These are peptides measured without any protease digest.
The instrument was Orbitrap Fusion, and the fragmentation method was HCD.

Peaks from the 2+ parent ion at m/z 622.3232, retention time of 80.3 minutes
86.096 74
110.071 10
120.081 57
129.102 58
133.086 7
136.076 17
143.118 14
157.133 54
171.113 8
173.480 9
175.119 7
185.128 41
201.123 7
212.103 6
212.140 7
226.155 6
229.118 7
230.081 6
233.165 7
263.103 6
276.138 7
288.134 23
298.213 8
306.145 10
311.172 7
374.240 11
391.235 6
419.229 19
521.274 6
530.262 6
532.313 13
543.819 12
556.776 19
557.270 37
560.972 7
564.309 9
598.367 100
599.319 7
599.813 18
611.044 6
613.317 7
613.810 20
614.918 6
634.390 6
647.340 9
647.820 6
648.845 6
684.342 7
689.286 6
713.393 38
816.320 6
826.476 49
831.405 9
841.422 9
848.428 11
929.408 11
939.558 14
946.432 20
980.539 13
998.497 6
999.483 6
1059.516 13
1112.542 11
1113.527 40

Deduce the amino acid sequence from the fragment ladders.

A precursor at m/z 622.3232 with charge 2+ means a neutral mass of 1242.632 Da.

y ions read from the C-terminal end; the starting point is water plus a proton (19.018):
y(n) 374.240: +355.222 = residues not identified by this step
y(n) 521.274: +147.034 = M(+15.99)
y(n) 684.342: +163.068 = Y
y(n) 831.405: +147.063 = F
y(n) 946.432: +115.027 = D
y(n) 1059.516: +113.084 = L/I
From the last y ion to the whole peptide (MH+): 184.12 = maybe A + L/I; order not shown

b ions in order from the N-terminus, measured from a proton (1.007):
b2 185.128: +184.121 = maybe A + L/I; order not shown
b3 298.213: +113.085 = L/I
b(n) 998.497: +700.284 = residues not identified by this step
b(n) 1112.542: +114.045 = N
How far from the last b ion to MH+ minus water? 113.09 = L/I

Between the cleavages of b 998.497 and y 374.240, by the precursor mass: 128.09 = K

Sequence with mass gaps: [184.121 Da]LDFYM[Oxidation]KNL. Leu and Ile weigh the same, so both are written L.

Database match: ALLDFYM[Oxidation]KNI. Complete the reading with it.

AL weighs 184.121, for the gap of 184.121.
Its calculated mass is 1242.632 Da, and the precursor gives 1242.632.

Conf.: 99%
Peak labels: 86.10 (L/I immonium) | 120.08 (F immonium) | 136.08 (Y immonium) | 157.13 (a(2)) | 185.13 (b(2)) | 229.12 (y(2)-17) | 298.21 (b(3)) | 374.24 (y(3)) | 521.27 (y(4)) | 530.26 (y(8)(2+)) | 556.78 (b(9)(2+)) | 613.32 (precursor-18(2+)) | 613.81 (precursor-17(2+)) | 684.34 (y(5)) | 831.41 (y(6)) | 929.41 (y(7)-17) | 946.43 (y(7)) | 998.50 (b(8)) | 1059.52 (y(8)) | 1112.54 (b(9))